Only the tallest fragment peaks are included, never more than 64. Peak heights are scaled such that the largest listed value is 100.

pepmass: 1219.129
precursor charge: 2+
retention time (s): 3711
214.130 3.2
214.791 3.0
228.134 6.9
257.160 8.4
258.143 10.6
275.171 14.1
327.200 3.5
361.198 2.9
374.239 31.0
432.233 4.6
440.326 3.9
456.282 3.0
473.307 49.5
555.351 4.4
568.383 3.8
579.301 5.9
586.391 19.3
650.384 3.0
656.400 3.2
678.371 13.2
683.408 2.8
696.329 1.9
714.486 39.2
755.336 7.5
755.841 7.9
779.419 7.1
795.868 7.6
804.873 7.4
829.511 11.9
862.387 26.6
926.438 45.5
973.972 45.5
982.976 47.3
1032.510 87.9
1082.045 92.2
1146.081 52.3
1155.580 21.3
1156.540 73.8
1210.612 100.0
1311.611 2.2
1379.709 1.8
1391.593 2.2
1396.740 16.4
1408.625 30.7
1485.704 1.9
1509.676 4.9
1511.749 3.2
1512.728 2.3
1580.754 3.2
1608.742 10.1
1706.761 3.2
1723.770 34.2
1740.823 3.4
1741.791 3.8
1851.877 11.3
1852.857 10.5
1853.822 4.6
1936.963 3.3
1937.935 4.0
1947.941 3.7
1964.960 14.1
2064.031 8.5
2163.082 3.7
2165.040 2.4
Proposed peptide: RGFAFVTFDDHDTVDKIVVQK - 99%
Intensity explained: 91% | Precursor neutral mass: 2436.243 Da
Interpreted peaks: 214.130 (b2); 228.134 (VQ internal); 257.160 (y2-H2O); 258.143 (y2-NH3); 275.171 (y2); 327.200 (VVQ internal); 361.198 (b3); 374.239 (y3); 432.233 (b4); 456.282 (y4-NH3); 473.307 (y4); 579.301 (b5); 586.391 (y5); 678.371 (b6); 714.486 (y6); 755.336 (b13++); 755.841 (b13++ isotope); 779.419 (b7); 795.868 (b14-H2O++); 804.873 (b14++); 829.511 (y7); 862.387 (b15++); 926.438 (b16++); 973.972 (b17-H2O++); 982.976 (b17++); 1032.510 (b18++); 1082.045 (b19++); 1146.081 (b20++); 1156.540 (b10); 1210.612 (precursor-NH3++); 1379.709 (y12-NH3); 1391.593 (b12-NH3); 1396.740 (y12); 1408.625 (b12); 1509.676 (b13); 1580.754 (a14); 1608.742 (b14); 1723.770 (b15); 1851.877 (b16); 1936.963 (a17); 1964.960 (b17); 2064.031 (b18); 2163.082 (b19)

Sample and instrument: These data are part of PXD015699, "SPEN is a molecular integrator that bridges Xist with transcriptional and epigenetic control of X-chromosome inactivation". This sample is of Mus musculus origin. Recorded for this sample: material: nuclear extract; extract: GFP-trap immunoprecipitate. The proteins were cleaved with trypsin. Acquired on Q Exactive HF-X with HCD.